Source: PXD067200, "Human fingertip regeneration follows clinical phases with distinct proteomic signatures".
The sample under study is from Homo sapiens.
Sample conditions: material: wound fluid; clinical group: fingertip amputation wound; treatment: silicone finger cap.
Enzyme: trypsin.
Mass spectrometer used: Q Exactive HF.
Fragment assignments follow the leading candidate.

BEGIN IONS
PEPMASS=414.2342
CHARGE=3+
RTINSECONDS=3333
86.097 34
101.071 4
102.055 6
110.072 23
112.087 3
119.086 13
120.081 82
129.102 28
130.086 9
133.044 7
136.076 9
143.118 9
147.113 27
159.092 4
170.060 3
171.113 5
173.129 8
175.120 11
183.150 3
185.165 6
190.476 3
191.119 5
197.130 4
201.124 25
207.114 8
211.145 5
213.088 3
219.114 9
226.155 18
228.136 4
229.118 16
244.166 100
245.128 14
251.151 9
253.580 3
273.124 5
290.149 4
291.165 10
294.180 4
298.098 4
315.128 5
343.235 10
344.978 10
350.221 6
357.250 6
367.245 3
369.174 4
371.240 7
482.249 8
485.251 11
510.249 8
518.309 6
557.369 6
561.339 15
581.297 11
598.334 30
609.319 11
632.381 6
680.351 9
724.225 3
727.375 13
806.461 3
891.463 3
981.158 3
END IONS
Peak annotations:
244.17  y_2
120.08  Imm-F
86.10  Imm-L/I
129.10  y_1-H2O
147.11  y_1
110.07  Imm-H
226.16  y_2-H2O
561.34  y_5
609.32  b_5
343.24  y_3
251.15  LH internal
130.09  y_1-NH3
680.35  b_6
219.11  AF internal
143.12  VA-CO internal
510.25  b_4
133.04  Imm-C(cam)
350.22  b_3
632.38  y_6
185.17  a_2
191.12  AF-CO internal
171.11  VA internal
290.15  AFA internal
197.13  VP internal
298.10  HC[Carbamidomethyl] internal
Proposed sequence: VLHC[Carbamidomethyl]VAFAVPK
ID confidence: 99%
PTMs: carbamidomethylation on C4 | Mass error: +0.8 ppm | Backbone bonds with an ion: 7 of 10 | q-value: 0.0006 | Termini: one end was not made by the enzyme